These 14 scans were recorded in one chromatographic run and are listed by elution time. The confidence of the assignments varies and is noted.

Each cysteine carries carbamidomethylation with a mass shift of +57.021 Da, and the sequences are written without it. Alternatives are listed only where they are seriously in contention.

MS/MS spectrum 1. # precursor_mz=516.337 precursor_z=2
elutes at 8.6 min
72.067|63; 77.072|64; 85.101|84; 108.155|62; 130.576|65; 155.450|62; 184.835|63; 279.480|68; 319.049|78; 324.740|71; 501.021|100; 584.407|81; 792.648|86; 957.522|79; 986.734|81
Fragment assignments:
mz,ion
584.407,y5
Candidate: TKFAKVPLK
Confidence: doubtful

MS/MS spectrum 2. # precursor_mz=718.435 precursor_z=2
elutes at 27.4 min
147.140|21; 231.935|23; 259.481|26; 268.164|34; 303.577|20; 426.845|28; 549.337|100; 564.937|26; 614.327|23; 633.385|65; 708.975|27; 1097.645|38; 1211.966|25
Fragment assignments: nothing assigned
Candidate: no reliable match

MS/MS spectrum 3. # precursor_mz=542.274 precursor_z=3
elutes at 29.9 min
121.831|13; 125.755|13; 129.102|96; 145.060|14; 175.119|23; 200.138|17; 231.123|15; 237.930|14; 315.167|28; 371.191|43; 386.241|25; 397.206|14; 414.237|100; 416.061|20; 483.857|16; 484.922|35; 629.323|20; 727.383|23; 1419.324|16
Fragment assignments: nothing assigned
Candidate: no confident match

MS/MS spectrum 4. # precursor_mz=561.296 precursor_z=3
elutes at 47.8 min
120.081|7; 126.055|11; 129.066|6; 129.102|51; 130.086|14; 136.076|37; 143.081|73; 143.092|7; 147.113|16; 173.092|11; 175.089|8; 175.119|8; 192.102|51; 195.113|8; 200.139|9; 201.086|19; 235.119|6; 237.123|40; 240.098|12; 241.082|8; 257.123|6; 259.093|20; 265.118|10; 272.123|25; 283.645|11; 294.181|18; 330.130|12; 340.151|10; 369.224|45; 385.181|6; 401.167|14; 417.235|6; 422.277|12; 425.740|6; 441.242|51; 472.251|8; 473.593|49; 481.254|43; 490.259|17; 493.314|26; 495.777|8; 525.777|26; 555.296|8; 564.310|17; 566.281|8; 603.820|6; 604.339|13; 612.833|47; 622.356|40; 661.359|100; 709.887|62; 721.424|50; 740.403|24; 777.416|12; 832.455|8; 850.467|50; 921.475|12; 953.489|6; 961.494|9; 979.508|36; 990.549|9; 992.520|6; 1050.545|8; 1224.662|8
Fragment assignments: nothing assigned
Candidate: no confident match

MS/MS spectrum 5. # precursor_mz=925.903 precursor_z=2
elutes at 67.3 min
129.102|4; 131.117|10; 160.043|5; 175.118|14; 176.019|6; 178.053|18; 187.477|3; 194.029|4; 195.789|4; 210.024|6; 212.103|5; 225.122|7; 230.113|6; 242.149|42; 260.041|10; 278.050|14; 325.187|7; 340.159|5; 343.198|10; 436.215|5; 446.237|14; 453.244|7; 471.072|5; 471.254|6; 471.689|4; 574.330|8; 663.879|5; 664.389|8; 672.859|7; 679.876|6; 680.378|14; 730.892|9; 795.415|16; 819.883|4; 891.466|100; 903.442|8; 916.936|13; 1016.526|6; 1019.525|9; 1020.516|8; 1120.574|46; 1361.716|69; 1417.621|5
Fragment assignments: nothing assigned
Candidate: no reliable match

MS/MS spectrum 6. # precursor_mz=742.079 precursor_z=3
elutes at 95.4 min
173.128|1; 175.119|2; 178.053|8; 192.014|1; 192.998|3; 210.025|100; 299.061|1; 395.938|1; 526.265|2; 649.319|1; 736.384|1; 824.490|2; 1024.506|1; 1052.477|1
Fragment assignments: nothing assigned
Candidate: unidentified

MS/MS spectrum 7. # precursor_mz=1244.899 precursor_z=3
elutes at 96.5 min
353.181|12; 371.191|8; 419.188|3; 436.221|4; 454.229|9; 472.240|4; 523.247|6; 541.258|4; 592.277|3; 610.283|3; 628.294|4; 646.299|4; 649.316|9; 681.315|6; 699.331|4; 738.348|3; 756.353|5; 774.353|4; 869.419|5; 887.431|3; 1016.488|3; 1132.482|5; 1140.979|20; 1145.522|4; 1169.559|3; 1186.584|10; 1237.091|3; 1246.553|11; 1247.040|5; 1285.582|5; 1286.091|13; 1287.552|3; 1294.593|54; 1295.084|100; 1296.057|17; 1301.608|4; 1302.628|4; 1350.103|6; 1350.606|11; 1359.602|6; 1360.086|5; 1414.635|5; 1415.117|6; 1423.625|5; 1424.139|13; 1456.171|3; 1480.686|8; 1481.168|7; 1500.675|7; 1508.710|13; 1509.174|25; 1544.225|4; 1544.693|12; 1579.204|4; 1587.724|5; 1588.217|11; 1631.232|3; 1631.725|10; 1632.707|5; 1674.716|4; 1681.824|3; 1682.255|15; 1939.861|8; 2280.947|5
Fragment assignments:
mz,ion
419.188,y4
1186.584,y10
1301.608,y11
1674.716,y14
1939.861,y16
2280.947,y19
1140.979,y19 2+
1294.593,y22 2+
1423.625,y24 2+
1544.225,y27 2+
1587.724,y28 2+
1631.232,y29 2+
371.191,b3
472.240,b4
646.299,b6
774.353,b8
887.431,b9
1016.488,b10
1145.522,b11
1169.559,y10-NH3
1132.482,y19-NH3 2+
1285.582,y22-H2O 2+
1286.091,y22-NH3 2+
1350.103,y23-H2O 2+
1350.606,y23-NH3 2+
1414.635,y24-H2O 2+
1415.117,y24-NH3 2+
1579.204,y28-NH3 2+
353.181,b3-H2O
454.229,b4-H2O
541.258,b5-H2O
628.294,b6-H2O
699.331,b7-H2O
756.353,b8-H2O
869.419,b9-H2O
649.316,internal-PPLPED
1295.084,y22 2+ M+1
1424.139,y24 2+ M+1
1588.217,y28 2+ M+1
1631.725,y29 2+ M+1
Candidate: ELQTSSAGLEEPPLPEDHQEEDDNLQRQQQGQS
Confidence: fairly confident
Calculated monoisotopic mass: 3731.6783 Da
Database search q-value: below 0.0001
From protein: Evolutionarily conserved signaling intermediate in Toll pathway, mitochondrial (ECSIT, Q9BQ95)
Location: 399-431

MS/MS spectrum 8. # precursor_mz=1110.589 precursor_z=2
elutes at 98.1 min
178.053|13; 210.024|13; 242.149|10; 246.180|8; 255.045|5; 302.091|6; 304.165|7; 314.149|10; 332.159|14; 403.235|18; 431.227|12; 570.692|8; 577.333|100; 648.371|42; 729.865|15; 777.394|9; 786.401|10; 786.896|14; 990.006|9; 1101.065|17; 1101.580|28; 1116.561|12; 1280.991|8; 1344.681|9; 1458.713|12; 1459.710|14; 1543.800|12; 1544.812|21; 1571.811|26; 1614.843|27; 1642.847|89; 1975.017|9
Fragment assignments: nothing assigned
Candidate: no confident match

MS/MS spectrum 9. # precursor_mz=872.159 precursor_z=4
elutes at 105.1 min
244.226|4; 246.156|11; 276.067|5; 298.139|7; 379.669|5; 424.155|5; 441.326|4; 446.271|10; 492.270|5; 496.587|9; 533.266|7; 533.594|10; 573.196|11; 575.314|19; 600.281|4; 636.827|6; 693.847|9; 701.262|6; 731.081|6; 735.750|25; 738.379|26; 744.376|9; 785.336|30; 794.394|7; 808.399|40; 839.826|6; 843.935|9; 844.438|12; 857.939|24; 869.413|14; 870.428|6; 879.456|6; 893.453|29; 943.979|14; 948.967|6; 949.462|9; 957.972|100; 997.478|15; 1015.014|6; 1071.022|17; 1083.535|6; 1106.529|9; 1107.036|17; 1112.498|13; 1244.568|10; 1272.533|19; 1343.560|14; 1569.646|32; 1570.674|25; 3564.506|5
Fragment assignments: nothing assigned
Candidate: unidentified

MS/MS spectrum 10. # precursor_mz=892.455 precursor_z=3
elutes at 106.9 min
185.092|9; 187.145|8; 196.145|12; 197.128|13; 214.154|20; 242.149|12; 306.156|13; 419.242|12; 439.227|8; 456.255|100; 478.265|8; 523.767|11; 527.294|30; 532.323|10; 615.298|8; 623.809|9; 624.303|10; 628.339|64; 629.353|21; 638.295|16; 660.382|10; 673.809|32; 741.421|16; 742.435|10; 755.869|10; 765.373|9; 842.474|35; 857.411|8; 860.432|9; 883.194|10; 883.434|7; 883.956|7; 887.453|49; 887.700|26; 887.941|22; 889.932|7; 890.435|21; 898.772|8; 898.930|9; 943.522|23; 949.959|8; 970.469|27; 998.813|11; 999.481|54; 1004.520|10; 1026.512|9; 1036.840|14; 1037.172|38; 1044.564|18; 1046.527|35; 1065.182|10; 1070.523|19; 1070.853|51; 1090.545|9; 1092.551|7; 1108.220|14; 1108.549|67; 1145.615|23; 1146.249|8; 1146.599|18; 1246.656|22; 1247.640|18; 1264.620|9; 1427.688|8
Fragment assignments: nothing assigned
Candidate: no peptide assigned

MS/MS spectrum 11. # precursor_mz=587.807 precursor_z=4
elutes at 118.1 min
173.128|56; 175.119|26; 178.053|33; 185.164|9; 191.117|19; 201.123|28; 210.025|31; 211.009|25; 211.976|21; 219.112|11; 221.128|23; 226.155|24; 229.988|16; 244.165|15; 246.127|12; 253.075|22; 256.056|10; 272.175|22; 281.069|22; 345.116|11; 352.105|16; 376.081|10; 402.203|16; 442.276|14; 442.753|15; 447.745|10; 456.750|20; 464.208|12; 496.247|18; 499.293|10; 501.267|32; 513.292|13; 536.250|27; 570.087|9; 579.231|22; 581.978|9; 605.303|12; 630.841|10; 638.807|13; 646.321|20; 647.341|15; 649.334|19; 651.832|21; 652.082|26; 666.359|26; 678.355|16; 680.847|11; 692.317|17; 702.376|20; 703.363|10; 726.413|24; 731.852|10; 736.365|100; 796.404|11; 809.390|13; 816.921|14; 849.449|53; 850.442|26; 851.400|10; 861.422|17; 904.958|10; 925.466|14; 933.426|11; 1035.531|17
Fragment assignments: nothing assigned
Candidate: no reliable match
A peptide near this m/z would explain some peaks: KGTDVPKWISIMTER, 3+, precursor 587.65. Ions: y1 175.119, b5 501.267, y4 536.250, y5 649.334, b7 726.413, y6 736.365, y7 849.449, y8 1035.531

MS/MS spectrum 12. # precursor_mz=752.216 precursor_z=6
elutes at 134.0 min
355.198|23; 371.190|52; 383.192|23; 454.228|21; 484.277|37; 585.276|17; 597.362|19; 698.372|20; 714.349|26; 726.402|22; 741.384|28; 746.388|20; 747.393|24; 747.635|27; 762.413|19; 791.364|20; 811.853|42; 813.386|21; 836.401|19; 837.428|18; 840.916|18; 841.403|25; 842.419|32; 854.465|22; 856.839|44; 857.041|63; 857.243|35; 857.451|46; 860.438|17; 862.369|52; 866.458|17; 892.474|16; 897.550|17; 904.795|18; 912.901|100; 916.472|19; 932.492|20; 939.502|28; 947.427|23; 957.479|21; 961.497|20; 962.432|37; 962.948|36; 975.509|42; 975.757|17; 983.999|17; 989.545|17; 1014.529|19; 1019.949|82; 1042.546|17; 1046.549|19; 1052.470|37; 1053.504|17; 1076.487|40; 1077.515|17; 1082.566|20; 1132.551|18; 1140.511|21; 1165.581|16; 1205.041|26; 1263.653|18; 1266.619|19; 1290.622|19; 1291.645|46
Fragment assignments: nothing assigned
Candidate: unknown

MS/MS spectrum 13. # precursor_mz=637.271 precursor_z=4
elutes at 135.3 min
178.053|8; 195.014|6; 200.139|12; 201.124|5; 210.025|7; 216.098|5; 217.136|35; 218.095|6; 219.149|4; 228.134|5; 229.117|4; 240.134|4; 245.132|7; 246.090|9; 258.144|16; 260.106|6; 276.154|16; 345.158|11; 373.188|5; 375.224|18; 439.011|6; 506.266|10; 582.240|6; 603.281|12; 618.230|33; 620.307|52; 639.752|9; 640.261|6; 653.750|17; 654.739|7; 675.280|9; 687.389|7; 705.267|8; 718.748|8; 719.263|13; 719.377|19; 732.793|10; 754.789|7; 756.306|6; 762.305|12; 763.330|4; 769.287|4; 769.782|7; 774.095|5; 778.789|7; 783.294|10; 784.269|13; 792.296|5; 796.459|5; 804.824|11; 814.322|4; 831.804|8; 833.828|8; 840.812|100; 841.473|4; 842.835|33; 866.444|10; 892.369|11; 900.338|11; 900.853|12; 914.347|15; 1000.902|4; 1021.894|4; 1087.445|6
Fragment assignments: nothing assigned
Candidate: unknown

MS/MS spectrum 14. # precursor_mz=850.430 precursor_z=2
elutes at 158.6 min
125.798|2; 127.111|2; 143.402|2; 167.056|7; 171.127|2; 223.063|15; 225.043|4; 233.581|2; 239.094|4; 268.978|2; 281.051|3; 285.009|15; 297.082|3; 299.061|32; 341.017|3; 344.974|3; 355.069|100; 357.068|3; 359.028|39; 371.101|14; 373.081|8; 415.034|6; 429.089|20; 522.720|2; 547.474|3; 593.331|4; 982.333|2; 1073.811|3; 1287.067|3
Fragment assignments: nothing assigned
Candidate: unidentified

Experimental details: The study covers Homo sapiens and Mus musculus. The enzyme used for digestion was trypsin. Instrument of acquisition: Q Exactive.